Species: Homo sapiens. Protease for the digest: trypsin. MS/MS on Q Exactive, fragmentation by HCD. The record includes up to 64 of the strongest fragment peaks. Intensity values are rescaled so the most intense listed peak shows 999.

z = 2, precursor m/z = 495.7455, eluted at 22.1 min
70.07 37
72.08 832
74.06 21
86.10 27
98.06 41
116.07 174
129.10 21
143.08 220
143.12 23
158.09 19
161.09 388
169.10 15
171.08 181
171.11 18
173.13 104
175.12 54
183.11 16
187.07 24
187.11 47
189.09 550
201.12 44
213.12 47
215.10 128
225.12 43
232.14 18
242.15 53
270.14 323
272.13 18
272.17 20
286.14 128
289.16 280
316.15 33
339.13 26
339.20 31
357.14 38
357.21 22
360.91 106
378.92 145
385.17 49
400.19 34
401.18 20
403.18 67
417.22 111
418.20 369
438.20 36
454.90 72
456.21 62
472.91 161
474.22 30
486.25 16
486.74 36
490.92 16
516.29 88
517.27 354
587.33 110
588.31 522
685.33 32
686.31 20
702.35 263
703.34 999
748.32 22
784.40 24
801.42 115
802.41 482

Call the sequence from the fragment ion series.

Precursor neutral mass is 989.476 Da (m/z 495.7455, charge state 2+).

y ions read from the C-terminal end; the starting point is water plus a proton (19.018):
y1 175.12: +156.10 = R
y2 232.14: +57.02 = G
y3 289.16: +57.02 = G
y4 418.20: +129.04 = perhaps E
y5 517.27: +99.07 = V
y6 588.31: +71.04 = A
y7 703.34: +115.03 = D
y8 802.41: +99.07 = V
What is left from the last y ion to MH+: 188.07 = a mass that would fit G + M, or S + T

The b ladder begins at 1.007 (a proton) and is read from the N-terminus:
b2 189.09: +188.08 = a mass that would fit S + T
b4 403.18: +214.09 = a mass that would fit D + V
b5 474.22: +71.04 = A

Result: <gap 188.08>VDAV<gap 129.04>GGR, incomplete where a mass is shown.

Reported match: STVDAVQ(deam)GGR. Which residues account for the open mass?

188.08 = ST (calculated 188.080)
129.04 = Q(deam) (calculated 129.043)
Its calculated mass is 989.478 Da, and the precursor gives 989.476.

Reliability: almost certain, 99%
Fragment assignments: 72.08 is imm V | 74.06 is imm T | 143.12 is internal AV-CO | 158.09 is y1-NH3 | 161.09 is a2 | 171.08 is b2-H2O | 171.11 is internal AV | 173.13 is internal TV-CO | 175.12 is y1 | 183.11 is internal TV-H2O | 187.07 is internal DA | 187.11 is internal VD-CO | 189.09 is b2 | 201.12 is internal TV | 215.10 is internal VD | 232.14 is y2 | 270.14 is b3-H2O | 272.13 is y3-NH3 | 286.14 is internal VDA | 289.16 is y3 | 316.15 is internal TVD | 385.17 is b4-H2O | 400.19 is y4-H2O | 401.18 is y4-NH3 | 403.18 is b4 | 418.20 is y4 | 456.21 is b5-H2O | 474.22 is b5 | 486.74 is prec-H2O^2 | 517.27 is y5 | 588.31 is y6 | 685.33 is y7-H2O | 686.31 is y7-NH3 | 703.34 is y7 | 784.40 is y8-H2O | 802.41 is y8